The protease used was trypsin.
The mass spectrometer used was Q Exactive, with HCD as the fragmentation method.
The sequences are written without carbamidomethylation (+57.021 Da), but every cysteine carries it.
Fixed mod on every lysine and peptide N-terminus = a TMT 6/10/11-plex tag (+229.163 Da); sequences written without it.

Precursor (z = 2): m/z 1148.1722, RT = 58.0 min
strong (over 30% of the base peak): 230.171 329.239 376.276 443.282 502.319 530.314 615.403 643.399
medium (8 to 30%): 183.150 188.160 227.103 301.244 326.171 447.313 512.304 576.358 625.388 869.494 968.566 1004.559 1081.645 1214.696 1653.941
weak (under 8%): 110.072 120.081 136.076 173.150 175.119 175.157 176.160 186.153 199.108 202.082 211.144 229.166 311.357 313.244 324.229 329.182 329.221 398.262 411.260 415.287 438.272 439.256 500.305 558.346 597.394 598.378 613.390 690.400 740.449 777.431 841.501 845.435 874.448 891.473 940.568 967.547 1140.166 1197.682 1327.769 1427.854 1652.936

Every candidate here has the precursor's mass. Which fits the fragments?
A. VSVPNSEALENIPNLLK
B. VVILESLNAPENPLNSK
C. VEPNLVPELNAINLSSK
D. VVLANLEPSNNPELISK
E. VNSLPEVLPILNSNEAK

It is E, VNSLPEVLPILNSNEAK. Matched ions (b and y): 2 for A, 2 for B, 2 for C, 2 for D and 18 for E.

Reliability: 0.99
Fragment annotation: 183.150 is int(LP-CO) | 199.108 is int(PE-CO) | 202.082 is int(NS) | 211.144 is int(LP) | 227.103 is int(PE) | 230.171 is whole tag | 301.244 is a1 | 324.229 is int(LPI) | 326.171 is int(PEV) | 329.239 is b1 | 376.276 is y1 | 415.287 is a2 | 438.272 is int(PILN) | 439.256 is int(LPEV) | 443.282 is b2 | 447.313 is y2 | 502.319 is a3 | 512.304 is b3-H2O | 530.314 is b3 | 558.346 is y3-H2O | 576.358 is y3 | 615.403 is a4 | 625.388 is b4-H2O | 643.399 is b4 | 690.400 is y4 | 740.449 is b5 | 777.431 is y5 | 841.501 is a6 | 869.494 is b6 | 874.448 is y6-NH3 | 891.473 is y6 | 940.568 is a7 | 968.566 is b7 | 1004.559 is y7 | 1081.645 is b8 | 1214.696 is y9 | 1327.769 is y10 | 1652.936 is y13